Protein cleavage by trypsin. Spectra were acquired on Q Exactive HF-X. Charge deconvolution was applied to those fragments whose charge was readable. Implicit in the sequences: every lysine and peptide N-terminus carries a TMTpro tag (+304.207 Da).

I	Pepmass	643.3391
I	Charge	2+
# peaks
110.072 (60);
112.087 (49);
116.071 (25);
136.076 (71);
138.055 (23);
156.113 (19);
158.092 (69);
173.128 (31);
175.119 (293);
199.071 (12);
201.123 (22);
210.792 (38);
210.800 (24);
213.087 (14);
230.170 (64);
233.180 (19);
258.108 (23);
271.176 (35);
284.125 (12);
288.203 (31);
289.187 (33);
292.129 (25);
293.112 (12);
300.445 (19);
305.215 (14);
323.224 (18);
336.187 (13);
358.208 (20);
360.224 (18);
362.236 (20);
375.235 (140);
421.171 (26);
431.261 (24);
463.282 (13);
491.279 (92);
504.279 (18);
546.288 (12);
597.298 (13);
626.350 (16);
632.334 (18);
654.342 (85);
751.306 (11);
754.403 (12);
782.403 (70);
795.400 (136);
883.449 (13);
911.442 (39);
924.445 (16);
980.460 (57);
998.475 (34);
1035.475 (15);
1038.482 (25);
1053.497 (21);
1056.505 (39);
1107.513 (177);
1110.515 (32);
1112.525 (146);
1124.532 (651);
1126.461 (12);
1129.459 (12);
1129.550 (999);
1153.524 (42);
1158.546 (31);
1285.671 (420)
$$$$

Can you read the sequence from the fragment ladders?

Precursor neutral mass is 1284.664 Da (m/z 643.3391, charge state 2+).

In the y series, reading runs from the C-terminus and begins at water plus a proton (19.018):
y1 175.119: +156.101 = R
y2 288.203: +113.084 = L/I
y3 375.235: +87.032 = S
y4 504.279: +129.044 = E
y5 632.334: +128.055 = Q
y6 795.400: +163.066 = Y
y7 924.445: +129.045 = E
Subtract the last y ion from the whole peptide (MH+): 361.23 = G with the terminal +304.21

b series, read from the N-terminus, starting from a proton (1.007):
b1 362.236: +361.229 = G with the terminal +304.21
b2 491.279: +129.043 = E
b3 654.342: +163.063 = Y
b4 782.403: +128.061 = Q
b5 911.442: +129.039 = E
b6 998.475: +87.033 = S
The last b ion falls 269.19 short of MH+ minus water, which corresponds to perhaps L/I + R (order unknown)

The matching sequence is GEYQESLR, which has a calculated mass of 1284.663 Da. Note that the steps do not separate L from I.

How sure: firm
Explained peaks: parent (1285.671); y1 (175.119); y3 (375.235); y6 (795.400); b2 (491.279); b3 (654.342); imm Y (136.076); b4 (782.403); y1-NH3 (158.092); b6-H2O (980.460); imm R-NH3 (112.087); b5 (911.442); y2-NH3 (271.176); b6 (998.475); y2 (288.203); internal EYQ (421.171); b1 (362.236); y3-NH3 (358.208); y4 (504.279); y5 (632.334); y7 (924.445); a3 (626.350); intact tag (305.215); a5 (883.449); a2 (463.282); a4 (754.403)